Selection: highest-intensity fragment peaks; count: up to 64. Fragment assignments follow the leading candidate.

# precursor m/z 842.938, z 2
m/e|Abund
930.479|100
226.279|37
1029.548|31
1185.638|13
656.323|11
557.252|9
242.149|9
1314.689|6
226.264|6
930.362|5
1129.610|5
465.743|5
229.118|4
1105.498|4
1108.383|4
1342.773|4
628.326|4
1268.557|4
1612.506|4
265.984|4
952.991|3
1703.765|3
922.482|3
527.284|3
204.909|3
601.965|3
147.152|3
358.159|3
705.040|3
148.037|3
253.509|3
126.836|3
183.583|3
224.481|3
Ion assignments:
* 930.479 = y9
* 465.743 = y9^2+
* 1029.548 = y10 +V
* 1185.638 = y12 +GV
* 1314.689 = y13 +E
* 242.149 = b3 +AAV
* 557.252 = b6 +EEG
* 656.323 = b7 +V
* 628.326 = a7
* 229.118 = int(VE)
* 358.159 = int(VEE)
Rank 1: AAVEEGVVPGGGC[Carbamidomethyl]TLLR
Match confidence: very likely
Mods: carbamidomethylation on C13; Molecular formula: C71H121N21O24S; Calculated monoisotopic mass: 1683.8614 Da; Matched intensity: 63%; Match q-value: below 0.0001

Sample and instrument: The study covers Synechocystis sp. PCC 6803 and Chlamydomonas reinhardtii. Sample details: extract: co-immunoprecipitation eluate, in-gel trypsin digest. Proteins were cut into peptides with trypsin. Fragmentation technique: HCD.